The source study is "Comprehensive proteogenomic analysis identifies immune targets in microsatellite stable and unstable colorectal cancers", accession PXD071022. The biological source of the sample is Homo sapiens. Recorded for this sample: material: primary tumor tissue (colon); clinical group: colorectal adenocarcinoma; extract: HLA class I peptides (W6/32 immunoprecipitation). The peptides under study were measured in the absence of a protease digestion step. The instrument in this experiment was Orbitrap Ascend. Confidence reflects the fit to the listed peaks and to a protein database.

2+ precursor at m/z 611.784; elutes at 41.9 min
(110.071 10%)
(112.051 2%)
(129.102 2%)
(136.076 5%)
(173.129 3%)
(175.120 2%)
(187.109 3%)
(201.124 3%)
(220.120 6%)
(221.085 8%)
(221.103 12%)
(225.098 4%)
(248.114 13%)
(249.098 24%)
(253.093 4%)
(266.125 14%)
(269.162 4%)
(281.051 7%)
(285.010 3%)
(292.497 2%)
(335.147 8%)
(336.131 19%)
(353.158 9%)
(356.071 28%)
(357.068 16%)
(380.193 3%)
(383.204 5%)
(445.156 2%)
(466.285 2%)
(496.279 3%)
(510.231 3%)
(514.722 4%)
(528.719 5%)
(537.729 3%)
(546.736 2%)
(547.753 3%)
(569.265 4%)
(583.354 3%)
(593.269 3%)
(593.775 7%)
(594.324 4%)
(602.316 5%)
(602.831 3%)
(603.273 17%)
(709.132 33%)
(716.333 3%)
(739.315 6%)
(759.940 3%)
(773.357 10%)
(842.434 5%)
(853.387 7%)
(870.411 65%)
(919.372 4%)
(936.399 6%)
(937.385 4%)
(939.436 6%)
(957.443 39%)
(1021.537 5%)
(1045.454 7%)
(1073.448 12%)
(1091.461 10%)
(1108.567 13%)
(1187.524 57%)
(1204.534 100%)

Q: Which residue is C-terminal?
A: It is leucine or isoleucine (L/I).

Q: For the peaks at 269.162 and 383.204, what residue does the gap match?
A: Subtraction gives 114.042, which matches the residue mass of asparagine (N) (114.043).

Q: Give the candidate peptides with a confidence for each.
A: QHSPGFGENHL (confidence 0.99)

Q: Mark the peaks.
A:
imm. H	110.071
internal HS	225.098
b2-H2O	248.114
b2-NH3	249.098
b2	266.125
y2	269.162
b3-H2O	335.147
b3-NH3	336.131
b3	353.158
y3	383.204
b10-NH3++	537.729
y10++	547.753
y5	569.265
p-NH3++	603.273
y6	716.333
y7	773.357
y8-NH3	853.387
y8	870.411
b9-H2O	936.399
b9-NH3	937.385
y9-H2O	939.436
y9	957.443
b10-H2O	1073.448
b10	1091.461

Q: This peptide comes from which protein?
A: von Willebrand factor A domain-containing protein 5A (VWA5A, O00534), residues 671 to 681.

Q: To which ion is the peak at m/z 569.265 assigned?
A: The signal at m/z 569.265 is annotated y5: the last 5 residues (GENHL), charge 1+.